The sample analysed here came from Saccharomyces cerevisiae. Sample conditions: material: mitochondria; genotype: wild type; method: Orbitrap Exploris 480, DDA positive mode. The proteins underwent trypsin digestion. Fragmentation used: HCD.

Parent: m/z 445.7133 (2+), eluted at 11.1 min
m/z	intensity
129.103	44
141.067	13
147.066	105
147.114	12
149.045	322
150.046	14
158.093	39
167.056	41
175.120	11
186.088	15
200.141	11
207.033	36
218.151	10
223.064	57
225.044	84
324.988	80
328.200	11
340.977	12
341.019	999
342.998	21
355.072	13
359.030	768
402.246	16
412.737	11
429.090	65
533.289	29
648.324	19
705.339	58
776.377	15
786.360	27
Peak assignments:
158.093 a2
175.120 y1
186.088 b2
402.246 y3
533.289 y4
648.324 y5
705.339 y6
776.377 y7
Plausible peptides:
1) NAGDMINR - probable
PTMs: none; Calculated monoisotopic mass: 889.4076 Da; Precursor mass error: +5.0 ppm; Matched intensity: 7%; Bonds covered: 6 of 7; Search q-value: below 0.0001; Species: Saccharomyces cerevisiae